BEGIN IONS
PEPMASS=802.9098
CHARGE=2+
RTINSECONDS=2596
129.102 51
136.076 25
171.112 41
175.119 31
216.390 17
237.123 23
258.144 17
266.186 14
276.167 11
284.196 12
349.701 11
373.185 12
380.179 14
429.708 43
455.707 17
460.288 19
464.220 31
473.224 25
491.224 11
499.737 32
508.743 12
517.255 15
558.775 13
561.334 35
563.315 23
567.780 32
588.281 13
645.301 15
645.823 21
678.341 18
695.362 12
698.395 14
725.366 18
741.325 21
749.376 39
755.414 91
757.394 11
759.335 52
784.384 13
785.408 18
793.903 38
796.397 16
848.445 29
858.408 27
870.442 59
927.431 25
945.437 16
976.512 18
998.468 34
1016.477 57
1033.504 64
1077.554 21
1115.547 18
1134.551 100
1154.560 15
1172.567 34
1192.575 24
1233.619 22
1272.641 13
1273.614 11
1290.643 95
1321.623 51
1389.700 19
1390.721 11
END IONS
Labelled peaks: {"175.119": "y1", "563.315": "y5", "678.341": "y6", "749.376": "y7", "848.445": "y8", "976.512": "y9", "1077.554": "y10", "1192.575": "y11", "1321.623": "y12", "725.366": "y13^2", "284.196": "b2", "588.281": "y11-NH3^2", "266.186": "b2-H2O", "793.903": "precursor-H2O^2"}
Putative IDs:
1) [+42.0106]-LKEDTQVADVTTSR, 80%

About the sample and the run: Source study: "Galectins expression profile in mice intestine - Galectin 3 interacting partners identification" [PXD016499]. The sample was taken from Mus musculus. Sample conditions: strain: C57BL/6; material: jejunum enterocytes. Proteins were subjected to digestion with trypsin. Fragmentation mode: HCD.